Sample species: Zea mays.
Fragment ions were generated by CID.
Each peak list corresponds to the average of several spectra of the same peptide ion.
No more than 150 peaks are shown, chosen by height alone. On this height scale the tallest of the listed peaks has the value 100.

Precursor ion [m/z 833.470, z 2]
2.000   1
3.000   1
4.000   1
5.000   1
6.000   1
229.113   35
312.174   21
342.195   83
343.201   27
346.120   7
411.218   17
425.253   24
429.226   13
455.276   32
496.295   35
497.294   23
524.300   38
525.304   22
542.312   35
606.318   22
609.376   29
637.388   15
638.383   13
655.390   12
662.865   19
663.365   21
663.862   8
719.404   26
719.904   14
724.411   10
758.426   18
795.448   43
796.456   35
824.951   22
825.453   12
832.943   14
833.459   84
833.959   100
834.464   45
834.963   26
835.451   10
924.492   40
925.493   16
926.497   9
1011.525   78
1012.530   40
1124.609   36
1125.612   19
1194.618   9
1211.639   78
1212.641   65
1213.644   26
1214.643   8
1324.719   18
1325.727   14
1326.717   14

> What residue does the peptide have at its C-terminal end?
Arginine [R].

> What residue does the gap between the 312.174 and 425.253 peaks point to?
Observed 113.079, residue mass 113.084, matched to leucine or isoleucine (L/I).

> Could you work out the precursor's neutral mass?
Neutral mass: 1664.925 Da; formula: (m/z − 1.00728) × 2.

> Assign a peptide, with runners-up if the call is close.
DLLISLSEWIALHR
Est. probability: 99%
Other contenders: none

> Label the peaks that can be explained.
* 833.959 = p++ isotope
* 833.459 = p++
* 342.195 = b3
* 1011.525 = y8
* 1211.639 = y10
* 1212.641 = y10 isotope
* 834.464 = p++ 2nd isotope
* 795.448 = y6
* 1012.530 = y8 isotope
* 924.492 = y7
* 524.300 = b5-H2O
* 1124.609 = y9
* 496.295 = y4
* 229.113 = b2
* 542.312 = b5
* 796.456 = y6 isotope
* 455.276 = b4
* 609.376 = y5
* 343.201 = b3 isotope
* 1213.644 = y10 2nd isotope
* 834.963 = p++ 3rd isotope
* 719.404 = y12++
* 425.253 = y3
* 497.294 = y4 isotope
* 525.304 = b5-H2O isotope
* 824.951 = p-NH3++
* 606.318 = y10++
* 312.174 = y2
* 663.365 = y11++ isotope
* 1125.612 = y9 isotope
* 662.865 = y11++
* 1324.719 = y11
* 925.493 = y7 isotope
* 637.388 = b6-H2O
* 1325.727 = y11 isotope
* 719.904 = y12++ isotope
* 1326.717 = y11 2nd isotope
* 825.453 = p-NH3++ isotope
* 655.390 = b6
* 724.411 = b7-H2O
* 1194.618 = y10-NH3
* 926.497 = y7 2nd isotope
* 1214.643 = y10 3rd isotope
* 663.862 = y11++ 2nd isotope

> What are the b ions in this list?
b2, b3, b4, b5 and b6.

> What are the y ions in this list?
y2, y3, y4, y5, y6, y7, y8, y9, y10, y11 and y12.

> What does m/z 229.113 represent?
The peak at m/z 229.113 comes from b2, that is, the first 2 residues (DL), charge 1+.